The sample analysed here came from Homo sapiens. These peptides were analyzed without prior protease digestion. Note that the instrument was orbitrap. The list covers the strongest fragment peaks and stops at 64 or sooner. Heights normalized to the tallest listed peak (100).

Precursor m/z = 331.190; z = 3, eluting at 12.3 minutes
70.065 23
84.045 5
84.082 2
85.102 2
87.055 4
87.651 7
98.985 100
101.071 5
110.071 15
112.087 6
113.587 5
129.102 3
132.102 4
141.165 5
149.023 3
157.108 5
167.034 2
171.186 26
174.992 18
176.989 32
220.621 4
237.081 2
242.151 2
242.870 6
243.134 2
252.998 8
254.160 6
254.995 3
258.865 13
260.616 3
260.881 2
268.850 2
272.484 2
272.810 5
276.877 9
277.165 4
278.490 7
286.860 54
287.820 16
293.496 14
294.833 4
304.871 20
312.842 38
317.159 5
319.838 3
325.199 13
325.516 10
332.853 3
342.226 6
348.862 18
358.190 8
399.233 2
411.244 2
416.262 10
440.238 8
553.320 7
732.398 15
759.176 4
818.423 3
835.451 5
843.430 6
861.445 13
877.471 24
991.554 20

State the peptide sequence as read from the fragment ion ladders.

The precursor is at m/z 331.190, its charge is 3+, and its neutral mass is 990.548 Da.

y ions: C-terminus first, starting mass water plus a proton (19.018):
y1 132.102: +113.084 = L/I
y3 416.262: +284.160 = a gap that may be Q + R (this step gives no order)
y4 553.320: +137.058 = H
y(n) 835.451: +282.131 = a gap that this step does not resolve
What remains between the final y ion and the whole peptide (MH+)? 156.10 = R

b-ion series, N-terminus onward, starting at 1.007 (a proton):
b2 254.160: +253.153 = a gap that may be P + R (this step gives no order)
b3 325.199: +71.039 = A
b(n) 732.398: +407.199 = a gap that this step does not resolve
From the end of the b ladder to the whole peptide (MH+, less water): 241.15 = a gap that may be L/I + Q (this step gives no order)

b 254.160 plus y 835.451 differs from the neutral mass plus two protons by 97.05 = P
b 325.199 plus y 553.320 differs from the neutral mass plus two protons by 114.04 = N
b 732.398 plus y 416.262 differs from the neutral mass plus two protons by 156.10 = R
b 732.398 plus y 132.102 differs from the neutral mass plus two protons by 128.06 = Q

So the match is RPANHRQL, and its mass works out to 990.547 Da. The masses do not tell L from I, so that choice is not read from the ladders.

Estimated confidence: near certain, 99%
Matched peaks: {"immonium P": 70.065, "immonium Q-NH3": 84.045, "immonium N": 87.055, "immonium Q": 101.071, "immonium H": 110.071, "immonium R-NH3": 112.087, "y1": 132.102, "y2-H2O": 242.151, "y2-NH3": 243.134, "b2": 254.160, "y4++": 277.165, "b3": 325.199, "precursor-NH3+++": 325.516, "b6-NH3++": 358.190, "y3-NH3": 399.233, "y3": 416.262, "y4": 553.320, "b6": 732.398, "y7-NH3": 818.423, "y7": 835.451, "b7-NH3": 843.430, "precursor": 991.554}